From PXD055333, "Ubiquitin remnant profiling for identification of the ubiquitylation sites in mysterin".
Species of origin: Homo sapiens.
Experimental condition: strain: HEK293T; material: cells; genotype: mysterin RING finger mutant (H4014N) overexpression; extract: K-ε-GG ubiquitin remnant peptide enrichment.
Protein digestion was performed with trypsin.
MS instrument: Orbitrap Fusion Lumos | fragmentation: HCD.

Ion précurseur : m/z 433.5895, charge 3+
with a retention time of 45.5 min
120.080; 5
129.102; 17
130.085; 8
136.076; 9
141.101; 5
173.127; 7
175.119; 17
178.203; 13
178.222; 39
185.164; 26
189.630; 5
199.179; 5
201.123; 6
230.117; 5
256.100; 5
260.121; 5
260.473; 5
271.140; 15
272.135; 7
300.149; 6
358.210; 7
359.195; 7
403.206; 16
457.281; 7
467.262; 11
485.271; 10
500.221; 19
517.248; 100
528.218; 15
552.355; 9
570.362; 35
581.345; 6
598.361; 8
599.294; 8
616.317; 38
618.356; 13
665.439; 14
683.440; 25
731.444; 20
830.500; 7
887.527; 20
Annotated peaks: 175.119 y(1)+, 272.135 y(2)-NH3+, 300.149 y(5)-NH3++, 403.206 y(3)+, 457.281 b(3)+, 500.221 y(4)-NH3+, 517.248 y(4)+, 552.355 b(4)-H2O+, 570.362 b(4)+, 599.294 y(5)-NH3+, 616.317 y(5)+, 665.439 b(5)-H2O+, 683.440 b(5)+
Top hit: LK[+114.0429]TLLVNNNR, 0.99
Modified residues: a diglycine remnant of ubiquitin on K2 | Theoretical neutral mass: 1297.7466 Da | Bond coverage: 6 of 9 | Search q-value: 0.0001 | From protein: U2 small nuclear ribonucleoprotein A' (SNRPA1, P09661) | Location: 66-75 | Taxon: Homo sapiens | Order taken from the database: L1-T3